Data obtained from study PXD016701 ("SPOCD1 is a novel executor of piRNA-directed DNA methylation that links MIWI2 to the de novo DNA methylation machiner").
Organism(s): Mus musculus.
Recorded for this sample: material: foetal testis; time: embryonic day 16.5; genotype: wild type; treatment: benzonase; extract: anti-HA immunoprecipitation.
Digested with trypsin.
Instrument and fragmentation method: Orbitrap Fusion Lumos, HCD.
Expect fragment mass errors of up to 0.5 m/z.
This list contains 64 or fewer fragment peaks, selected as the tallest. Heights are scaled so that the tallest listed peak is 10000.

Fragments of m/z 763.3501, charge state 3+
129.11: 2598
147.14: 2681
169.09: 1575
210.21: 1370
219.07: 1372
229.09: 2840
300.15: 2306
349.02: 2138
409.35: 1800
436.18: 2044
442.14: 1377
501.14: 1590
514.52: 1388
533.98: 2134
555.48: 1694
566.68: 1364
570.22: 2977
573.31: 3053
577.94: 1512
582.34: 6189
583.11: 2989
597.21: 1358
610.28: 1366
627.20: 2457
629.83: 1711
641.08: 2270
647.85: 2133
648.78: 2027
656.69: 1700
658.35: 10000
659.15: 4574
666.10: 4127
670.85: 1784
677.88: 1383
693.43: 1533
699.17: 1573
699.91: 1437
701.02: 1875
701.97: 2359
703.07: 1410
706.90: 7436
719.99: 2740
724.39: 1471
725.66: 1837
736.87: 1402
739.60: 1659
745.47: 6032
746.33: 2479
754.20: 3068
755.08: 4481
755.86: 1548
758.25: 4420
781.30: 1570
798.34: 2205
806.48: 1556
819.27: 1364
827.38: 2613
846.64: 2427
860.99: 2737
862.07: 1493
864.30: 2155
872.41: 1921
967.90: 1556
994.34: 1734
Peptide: IGPSGANSGGPVMPSDYQHSSSR
Match probability: 99%
Other contenders: none
Calculated mass: 2287.0288 Da | Mass error: -0.1 ppm | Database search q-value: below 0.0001 | Source protein: Cyclin-dependent kinase 19 (Cdk19, Q8BWD8) | Organism: Mus musculus | Measured neutral mass: 2287.028 Da | Residues the ladder does not order: I1-G2, P3-S4, G5-N7, S8-G10, P11-V12, P14-D16, Y17-Q18, S21-R23
Fragment annotation: 706.90: y21+++; 582.34: y10++; 573.31: y5; 846.64: y16++; 798.34: b10; 864.30: y7; 349.02: y3; 647.85: y11++; 436.18: y4; 994.34: b12; 781.30: b10-NH3; 967.90: y19++; 724.39: b9-NH3; 597.21: b7